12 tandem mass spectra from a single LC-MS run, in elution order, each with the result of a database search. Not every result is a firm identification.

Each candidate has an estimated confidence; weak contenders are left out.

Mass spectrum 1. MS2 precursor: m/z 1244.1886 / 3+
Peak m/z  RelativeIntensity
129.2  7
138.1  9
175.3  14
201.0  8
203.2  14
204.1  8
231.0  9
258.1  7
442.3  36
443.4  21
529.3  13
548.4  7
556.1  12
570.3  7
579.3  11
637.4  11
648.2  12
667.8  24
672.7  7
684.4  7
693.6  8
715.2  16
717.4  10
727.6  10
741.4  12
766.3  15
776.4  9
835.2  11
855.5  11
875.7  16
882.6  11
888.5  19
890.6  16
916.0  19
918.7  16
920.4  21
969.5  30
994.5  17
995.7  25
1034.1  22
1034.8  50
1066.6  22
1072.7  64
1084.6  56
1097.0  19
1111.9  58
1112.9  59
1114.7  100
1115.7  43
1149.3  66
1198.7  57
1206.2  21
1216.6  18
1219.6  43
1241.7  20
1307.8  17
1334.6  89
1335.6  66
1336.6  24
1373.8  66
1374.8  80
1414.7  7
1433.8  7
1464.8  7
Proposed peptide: TEPTEDSGSHHSSEGNEGTEVEVPAEDDDYSPPTK as its M+1 isotope - 60%
Measured neutral mass: 3729.544 Da (M+1 peak)
Interpreted peaks: y1-H2O 129.2 | a2 203.2 | b2 231.0 | y4 442.3 | y5 529.3 | y12(2+) or b13-H2O(2+) 667.8 | y13(2+) or b21-H2O(3+) 717.4 | b14(2+) 741.4 | b22(3+) 766.3 | b25(3+) 855.5 | b17-H2O(2+) 882.6 | b20(2+) 1034.8 | b21(2+) 1084.6 | b22(2+) 1149.3 | b23(2+) 1198.7 | y12 1334.6 | y12+i 1335.6 | y13 1433.8

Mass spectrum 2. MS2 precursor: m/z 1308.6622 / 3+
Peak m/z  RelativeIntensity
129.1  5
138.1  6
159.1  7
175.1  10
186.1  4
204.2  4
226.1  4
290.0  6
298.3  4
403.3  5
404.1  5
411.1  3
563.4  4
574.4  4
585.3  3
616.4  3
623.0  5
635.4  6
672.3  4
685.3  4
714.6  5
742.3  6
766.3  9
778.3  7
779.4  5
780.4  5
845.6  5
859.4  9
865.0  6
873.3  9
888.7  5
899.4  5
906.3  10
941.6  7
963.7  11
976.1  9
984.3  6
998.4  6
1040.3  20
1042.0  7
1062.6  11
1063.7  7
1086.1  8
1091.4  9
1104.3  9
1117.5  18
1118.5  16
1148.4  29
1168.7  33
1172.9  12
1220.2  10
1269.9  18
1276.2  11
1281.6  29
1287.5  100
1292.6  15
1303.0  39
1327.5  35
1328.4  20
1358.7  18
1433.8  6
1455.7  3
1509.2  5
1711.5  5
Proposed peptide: M[+15.9949]QQENMKPQEQLTLEPYERDHAVVVGVYRPPPK as its M+1 isotope - 80%
Measured neutral mass: 3922.965 Da (M+1 peak)
Interpreted peaks: y1-H2O 129.1 | y2-H2O 226.1 | b6 778.3 | y15(2+) 845.6 | y23(3+) 888.7 | b7 906.3 | y18(2+) 1040.3 | y19(2+) 1104.3 | b18(2+) 1117.5 | y12 1281.6 | y26(2+) 1509.2

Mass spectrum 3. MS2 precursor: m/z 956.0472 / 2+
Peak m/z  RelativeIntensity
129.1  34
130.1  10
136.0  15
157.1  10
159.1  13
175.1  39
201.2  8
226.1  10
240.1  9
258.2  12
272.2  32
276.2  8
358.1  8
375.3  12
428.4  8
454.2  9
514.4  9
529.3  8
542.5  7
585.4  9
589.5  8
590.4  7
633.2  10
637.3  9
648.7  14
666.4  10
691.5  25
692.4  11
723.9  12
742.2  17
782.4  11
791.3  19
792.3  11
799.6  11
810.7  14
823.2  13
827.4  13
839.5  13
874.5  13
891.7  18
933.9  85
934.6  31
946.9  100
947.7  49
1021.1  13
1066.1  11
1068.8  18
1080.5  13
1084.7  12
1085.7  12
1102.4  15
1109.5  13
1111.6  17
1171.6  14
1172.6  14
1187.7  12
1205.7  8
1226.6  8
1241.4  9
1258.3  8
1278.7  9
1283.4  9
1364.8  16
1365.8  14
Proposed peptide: LSINTPNSRQPLTITVR as its M+1 isotope - 99%
Chemical formula: C82H144N26O26 | Matched intensity: 32% | Measured neutral mass: 1910.080 Da (M+1 peak)
Interpreted peaks: y1-H2O 157.1 | y1 175.1 | b2 201.2 | y3-NH3 358.1 | y3 375.3 | b4 428.4 | b5 529.3 | y9(2+) 542.5 | y5 589.5 | y12(2+) 691.5 | y13(2+) 742.2 | y7-NH3 782.4 | y7 799.6 | b8 827.4 | precursor-H2O(2+) 946.9 | b10 1111.6 | y12-NH3 1364.8 | y12-NH3+i 1365.8

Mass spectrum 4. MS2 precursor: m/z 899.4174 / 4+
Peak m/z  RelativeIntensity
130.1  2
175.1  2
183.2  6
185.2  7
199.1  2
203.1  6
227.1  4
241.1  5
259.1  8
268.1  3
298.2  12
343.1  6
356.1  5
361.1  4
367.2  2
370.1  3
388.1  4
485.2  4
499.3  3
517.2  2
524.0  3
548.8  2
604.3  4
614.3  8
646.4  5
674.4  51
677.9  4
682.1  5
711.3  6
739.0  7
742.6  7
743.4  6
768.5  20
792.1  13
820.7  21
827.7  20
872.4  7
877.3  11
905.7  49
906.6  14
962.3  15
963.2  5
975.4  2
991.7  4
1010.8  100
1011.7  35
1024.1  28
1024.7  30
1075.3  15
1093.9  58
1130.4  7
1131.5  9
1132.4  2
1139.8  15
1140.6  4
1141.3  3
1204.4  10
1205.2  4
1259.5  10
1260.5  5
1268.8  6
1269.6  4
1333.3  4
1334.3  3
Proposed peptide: TTIPEEEEEEEEEPIGVAVEEERFHQQGAPR as its M+1 isotope - 75%; else TTIPEEEEEEEEEPIGVAVEEERFHQ[+0.9840]QGAPR - 5%; else TTIPEEEEEEEEEPIGVAVEEERFHQQ[+0.9840]GAPR - 5%
Measured neutral mass: 3593.640 Da (M+1 peak)
Interpreted peaks, assuming the first: b2-H2O 185.2 | b2 203.1 | b3-H2O 298.2 | y3 343.1 | y18(3+) 674.4 | y11(2+) 677.9 | y13(2+) 792.1 | y14(2+) 827.7 | y15(2+) 877.3 | y16(2+) 905.7 | y17(2+) 962.3 | y18(2+) 1010.8 | y19(2+) 1075.3 | y28(3+) 1093.9 | y29(3+) 1131.5 | y20(2+) 1139.8 | y21(2+) 1204.4 | y22-H2O(2+) 1259.5 | y22(2+) 1268.8 | y23(2+) 1333.3

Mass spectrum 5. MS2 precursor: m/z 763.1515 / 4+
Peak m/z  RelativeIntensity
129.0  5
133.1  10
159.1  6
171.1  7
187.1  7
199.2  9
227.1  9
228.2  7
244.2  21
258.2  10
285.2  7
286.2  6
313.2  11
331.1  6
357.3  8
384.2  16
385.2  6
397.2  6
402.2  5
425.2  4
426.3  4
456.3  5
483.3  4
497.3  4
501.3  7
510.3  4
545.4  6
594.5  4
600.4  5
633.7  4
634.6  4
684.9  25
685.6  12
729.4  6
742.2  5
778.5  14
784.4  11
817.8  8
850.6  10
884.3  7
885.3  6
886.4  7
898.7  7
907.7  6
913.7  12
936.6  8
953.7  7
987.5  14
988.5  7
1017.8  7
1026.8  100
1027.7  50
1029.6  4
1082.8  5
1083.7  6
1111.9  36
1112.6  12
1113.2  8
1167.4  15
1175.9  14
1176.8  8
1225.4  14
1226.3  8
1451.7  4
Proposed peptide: DQSAVVVQGLPEGVAFKHPEHYDLATLK as its M+1 isotope - 99%
Chemical formula: C138H214N36O42 | Matched intensity: 49% | Measured neutral mass: 3048.577 Da (M+1 peak)
Interpreted peaks: y1-H2O 129.0 | b2-NH3 227.1 | b2 244.2 | b3-H2O 313.2 | b3 331.1 | b4-H2O 384.2 | b4 402.2 | b5-H2O 483.3 | b5 501.3 | b6 600.4 | y18(3+) 684.9 | y21-H2O(3+) or y21-NH3(3+) 778.5 | y21(3+) 784.4 | y23(3+) 850.6 | b9 884.3 | y16(2+) 913.7 | y18(2+) 1026.8 | y20(2+) 1111.9 | y21(2+) 1175.9 | y22(2+) 1225.4

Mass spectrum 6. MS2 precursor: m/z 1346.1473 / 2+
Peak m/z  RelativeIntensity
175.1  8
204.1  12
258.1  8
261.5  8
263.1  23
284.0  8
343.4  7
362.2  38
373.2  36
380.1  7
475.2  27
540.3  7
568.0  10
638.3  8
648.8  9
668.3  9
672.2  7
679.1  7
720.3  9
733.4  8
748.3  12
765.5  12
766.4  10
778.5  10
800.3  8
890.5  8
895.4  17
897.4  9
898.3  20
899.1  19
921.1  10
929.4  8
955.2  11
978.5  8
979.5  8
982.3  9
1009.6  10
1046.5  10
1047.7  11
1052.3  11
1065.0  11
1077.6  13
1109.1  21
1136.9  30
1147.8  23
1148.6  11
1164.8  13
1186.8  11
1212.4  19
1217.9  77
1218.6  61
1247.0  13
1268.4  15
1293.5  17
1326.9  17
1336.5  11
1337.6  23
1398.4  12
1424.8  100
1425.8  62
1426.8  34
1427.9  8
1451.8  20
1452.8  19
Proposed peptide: DFVIYQEPNVSPSHVTENNFPEK as its M+1 isotope - 95%
Chemical formula: C121H176N30O40 | Matched intensity: 18% | Measured neutral mass: 2690.280 Da (M+1 peak)
Interpreted peaks: y2-H2O 258.1 | b2 263.1 | b3 362.2 | y3 373.2 | b4 475.2 | b5 638.3 | y6 or b6-H2O 748.3 | b7 895.4 | y8 978.5 | y9 1077.6 | precursor-H2O(2+) 1336.5

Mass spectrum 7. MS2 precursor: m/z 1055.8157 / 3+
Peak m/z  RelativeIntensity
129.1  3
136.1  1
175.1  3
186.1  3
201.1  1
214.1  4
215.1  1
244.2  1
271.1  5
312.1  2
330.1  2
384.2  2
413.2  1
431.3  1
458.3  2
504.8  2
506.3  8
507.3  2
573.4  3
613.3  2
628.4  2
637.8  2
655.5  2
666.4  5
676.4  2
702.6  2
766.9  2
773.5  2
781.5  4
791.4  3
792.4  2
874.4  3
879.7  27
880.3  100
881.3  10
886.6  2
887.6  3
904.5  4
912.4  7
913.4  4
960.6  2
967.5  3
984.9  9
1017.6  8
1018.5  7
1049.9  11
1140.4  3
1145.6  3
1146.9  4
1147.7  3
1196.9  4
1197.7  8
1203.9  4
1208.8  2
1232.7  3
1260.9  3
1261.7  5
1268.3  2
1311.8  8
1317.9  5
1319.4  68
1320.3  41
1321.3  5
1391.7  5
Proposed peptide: NVGIFLKN[+0.9840]EDDEEEEEEKDEAEDLLGR - 45%; else NVGIFLKNEDDEEEEEEKDEAEDLLGR as its M+1 isotope - 5%
Deamidation and a 13C precursor both add about 1 Da.
Measured neutral mass: 3164.425 Da
Interpreted peaks, assuming the first: y1 175.1 | a2 186.1 | b3 271.1 | b4 384.2 | y4 458.3 | y5 573.4 | y11(2+) 637.8 | y7 773.5 | y16(2+) 960.6 | y25(3+) 984.9 | y9 1017.6 | precursor-H2O(3+) 1049.9 | y10 1145.6 | b20(2+) 1196.9 | b21(2+) 1232.7 | y21(2+) 1261.7 | y23(2+) 1391.7

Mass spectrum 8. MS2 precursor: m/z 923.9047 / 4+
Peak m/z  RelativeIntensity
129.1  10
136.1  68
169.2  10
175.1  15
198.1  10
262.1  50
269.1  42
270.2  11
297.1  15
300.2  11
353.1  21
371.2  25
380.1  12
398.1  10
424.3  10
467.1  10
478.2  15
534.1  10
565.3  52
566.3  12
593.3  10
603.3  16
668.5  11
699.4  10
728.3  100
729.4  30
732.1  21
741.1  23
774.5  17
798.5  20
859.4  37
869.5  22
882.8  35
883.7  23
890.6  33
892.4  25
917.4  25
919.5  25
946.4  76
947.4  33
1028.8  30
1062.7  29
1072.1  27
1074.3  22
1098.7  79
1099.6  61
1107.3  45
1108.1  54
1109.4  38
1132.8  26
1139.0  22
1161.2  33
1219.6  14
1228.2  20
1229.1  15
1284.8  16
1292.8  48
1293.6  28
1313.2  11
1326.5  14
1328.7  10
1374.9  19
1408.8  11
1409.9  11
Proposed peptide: AD[-18.0106]GATSDDLDLHDDRLSYLSAPGSEYSMYSTDSR - 30%
Measured neutral mass: 3691.590 Da
Interpreted peaks: Y immonium 136.1 | b2 169.2 | y1 175.1 | a3 198.1 | y2 262.1 | b4 297.1 | b5-H2O 380.1 | b5 398.1 | y4 478.2 | y5 565.3 | y5+i 566.3 | y6 728.3 | y6+i 729.4 | y7 859.4 | b17(2+) 890.6 | precursor-H2O(4+) 919.5 | y8 946.4 | y8+i 947.4 | b19(2+) 1028.8 | b20(2+) 1072.1 | b21-H2O(2+) 1098.7 | b21(2+) 1107.3 | y9 1109.4 | b24(2+) 1228.2 | b25(2+) 1292.8 | b27-H2O(2+) 1408.8

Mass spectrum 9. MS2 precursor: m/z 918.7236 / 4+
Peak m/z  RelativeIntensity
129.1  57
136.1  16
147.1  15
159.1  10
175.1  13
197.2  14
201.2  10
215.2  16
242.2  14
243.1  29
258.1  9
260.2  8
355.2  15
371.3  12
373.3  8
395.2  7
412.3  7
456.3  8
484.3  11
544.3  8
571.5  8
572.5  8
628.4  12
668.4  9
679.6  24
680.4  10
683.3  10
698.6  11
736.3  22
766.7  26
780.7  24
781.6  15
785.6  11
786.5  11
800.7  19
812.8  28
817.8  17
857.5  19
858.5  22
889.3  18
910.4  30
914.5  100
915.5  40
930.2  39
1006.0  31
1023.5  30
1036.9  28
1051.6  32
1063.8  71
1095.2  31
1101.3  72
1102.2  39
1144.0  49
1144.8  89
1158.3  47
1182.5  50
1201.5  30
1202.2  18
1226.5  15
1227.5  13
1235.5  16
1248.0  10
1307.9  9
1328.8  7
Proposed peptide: KIEISTIASNYHLEVN[+0.9840]PSDAGNSDRVVIQEMLK - 35%; else KIEISTIASNYHLEVNPSDAGNSDRVVIQEMLK as its M+1 isotope - 20%; else KIEISTIASNYHLEVNPSDAGNSDRVVIQ[+0.9840]EMLK - 20%; else KIEISTIASNYHLEVNPSDAGN[+0.9840]SDRVVIQEMLK - 10%
Measured neutral mass: 3670.865 Da
Interpreted peaks, assuming the first: y1-H2O 129.1 | Y immonium 136.1 | y1 147.1 | b2 242.2 | y2-NH3 or b4(2+) 243.1 | y2 260.2 | b3 371.3 | y3-H2O 373.3 | a4 456.3 | b4 484.3 | b5 571.5 | b12(2+) 679.6 | y14(2+) 780.7 | b7 785.6 | b14(2+) 800.7 | precursor-H2O(4+) 914.5 | y17(2+) 930.2 | y19(2+) 1036.9 | b29(3+) 1051.6 | y29(3+) 1063.8 | y30(3+) or y20(2+) 1101.3 | y21(2+) 1158.3 | y22(2+) 1226.5

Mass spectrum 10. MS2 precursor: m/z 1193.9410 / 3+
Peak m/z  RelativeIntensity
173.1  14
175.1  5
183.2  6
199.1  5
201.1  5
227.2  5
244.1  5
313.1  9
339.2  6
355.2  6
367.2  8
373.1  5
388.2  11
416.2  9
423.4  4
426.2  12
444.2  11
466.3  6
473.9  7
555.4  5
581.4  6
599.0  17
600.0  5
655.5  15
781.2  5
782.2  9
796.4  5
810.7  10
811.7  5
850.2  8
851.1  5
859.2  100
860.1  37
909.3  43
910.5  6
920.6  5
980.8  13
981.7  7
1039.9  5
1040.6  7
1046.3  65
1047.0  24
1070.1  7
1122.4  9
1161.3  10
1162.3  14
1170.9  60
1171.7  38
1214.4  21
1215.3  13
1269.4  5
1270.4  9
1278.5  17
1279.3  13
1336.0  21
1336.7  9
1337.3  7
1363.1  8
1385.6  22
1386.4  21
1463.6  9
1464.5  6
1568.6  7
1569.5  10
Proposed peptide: SLDGAPIGVVDQSPPGEGSVPGPGVISYTTIQDGRR as its M+1 isotope - 55%; else SLDGAPIGVVDQSPPGEGSVPGPGVISYTTIQ[+0.9840]DGRR - 10%; else SLDGAPIGVVDQ[+0.9840]SPPGEGSVPGPGVISYTTIQDGRR - 5%
Measured neutral mass: 3578.801 Da (M+1 peak)
Interpreted peaks, assuming the first: a2 173.1 | y1 175.1 | b2-H2O 183.2 | b2 201.1 | y2-H2O 313.1 | b4-H2O 355.2 | b4 373.1 | y3 388.2 | a5 416.2 | y7(2+) 423.4 | b5-H2O 426.2 | b5 444.2 | y8(2+) 473.9 | y9(2+) 555.4 | y10(2+) 599.0 | y11(2+) 655.5 | y14(2+) 782.2 | y16(2+) 859.2 | b10 909.3 | b10+i 910.5 | y19(2+) or b21(2+) 980.8 | y31(3+) 1046.3 | y22(2+) 1122.4 | y23(2+) 1170.9 | y24(2+) 1214.4 | y25-H2O(2+) 1269.4 | y25(2+) 1278.5 | y26(2+) 1336.0 | b14 1336.7 | y27(2+) 1385.6 | y29(2+) 1463.6 | y31(2+) 1568.6

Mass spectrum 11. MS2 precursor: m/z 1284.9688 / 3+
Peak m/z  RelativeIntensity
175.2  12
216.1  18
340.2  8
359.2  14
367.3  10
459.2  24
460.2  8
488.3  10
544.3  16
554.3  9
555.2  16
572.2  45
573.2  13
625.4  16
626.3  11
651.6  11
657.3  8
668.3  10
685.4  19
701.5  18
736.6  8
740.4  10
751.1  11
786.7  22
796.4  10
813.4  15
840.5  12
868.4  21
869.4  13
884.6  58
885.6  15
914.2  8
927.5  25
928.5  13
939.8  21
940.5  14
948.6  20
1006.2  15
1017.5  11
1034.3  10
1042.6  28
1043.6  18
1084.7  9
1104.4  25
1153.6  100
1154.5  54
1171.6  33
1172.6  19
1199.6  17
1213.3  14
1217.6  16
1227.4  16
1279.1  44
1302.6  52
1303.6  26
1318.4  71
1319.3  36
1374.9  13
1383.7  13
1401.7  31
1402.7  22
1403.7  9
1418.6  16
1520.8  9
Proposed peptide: SQENILQGFSLPNKEGVDQ[+0.9840]PVAVVMEDSSQHEALR - 45%; else SQENILQGFSLPNKEGVDQPVAVVMEDSSQHEALR as its M+1 isotope - 40%; else SQENILQGFSLPN[+0.9840]KEGVDQPVAVVMEDSSQHEALR - 5%
Measured neutral mass: 3851.885 Da
Interpreted peaks, assuming the first: y1 175.2 | b2 216.1 | y3 359.2 | b4 459.2 | b4+i 460.2 | y4 488.3 | a5 544.3 | b5-H2O 554.3 | b5-NH3 555.2 | b5 572.2 | b5+i 573.2 | y5 625.4 | a6 657.3 | b6-NH3 668.3 | b6 685.4 | y12(2+) 701.5 | y13(2+) 751.1 | y14(2+) 786.7 | b7-NH3 796.4 | b7 813.4 | y7 840.5 | y16(2+) 884.6 | y8 927.5 | y8+i 928.5 | b9 1017.5 | y9 1042.6 | y20(2+) 1084.7 | y10-H2O 1153.6 | y10-H2O+i 1154.5 | y10 1171.6 | y10+i 1172.6 | b11-H2O 1199.6 | y22(2+) or y33(3+) 1213.3 | b11 1217.6 | precursor-H2O(3+) 1279.1 | y11 1302.6 | y11+i 1303.6 | y24(2+) 1318.4 | y12-H2O 1383.7 | y12 1401.7 | y12+i 1402.7 | y26(2+) 1418.6 | y28(2+) 1520.8

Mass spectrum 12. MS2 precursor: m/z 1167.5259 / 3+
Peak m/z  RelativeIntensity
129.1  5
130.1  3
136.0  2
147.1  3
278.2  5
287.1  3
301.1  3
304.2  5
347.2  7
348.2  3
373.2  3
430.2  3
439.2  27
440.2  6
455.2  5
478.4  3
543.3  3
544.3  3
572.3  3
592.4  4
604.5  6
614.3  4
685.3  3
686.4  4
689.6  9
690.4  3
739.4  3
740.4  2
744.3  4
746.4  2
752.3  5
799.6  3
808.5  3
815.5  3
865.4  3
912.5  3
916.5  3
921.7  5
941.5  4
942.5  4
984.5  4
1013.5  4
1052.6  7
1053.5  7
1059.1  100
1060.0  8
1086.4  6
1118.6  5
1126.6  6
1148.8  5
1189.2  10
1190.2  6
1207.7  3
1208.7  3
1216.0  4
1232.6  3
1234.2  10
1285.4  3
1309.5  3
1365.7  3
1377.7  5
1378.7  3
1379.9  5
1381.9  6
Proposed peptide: FRCPEALFQPS[+79.9663]FLGMESCGIHETTFNSIMK - 55%; else FRCPEALFQPSFLGMES[+79.9663]CGIHETTFNSIMK - 15%
These differ only in where the modification sits.
Measured neutral mass: 3499.556 Da
Interpreted peaks, assuming the first: y1-H2O 129.1 | y1 147.1 | y2 278.2 | b2-NH3 287.1 | b2 304.2 | y3-H2O 373.2 | y4 478.4 | y5 592.4 | y12(2+) 689.6 | y6 739.4 | y8 941.5 | b18-H3PO4(2+) 1013.5 | y10 1207.7 | y10+i 1208.7 | b21(2+) 1216.0 | y12 1377.7 | y12+i 1378.7

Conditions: The sample was taken from Mus musculus. Nuclear extracts, anti-FLAG M2 magnetic bead IP, on-bead trypsin/LysC digestion, C18 StageTip desalting; nano-LC on 50 cm C18 column, 100 min gradient, Orbitrap Fusion with HCD fragmentation and ion trap MS2; label-free quantification. Recorded for this sample: strain: TX1072 female embryonic stem cell line or derived clone; material: embryonic stem cell nuclear extract; extract: anti-FLAG immunoprecipitation, on-bead digest. Enzymatic digestion was performed using trypsin. Instrument: Orbitrap Fusion (fragmentation by HCD). The fragment scans are low resolution (about ±0.5 m/z).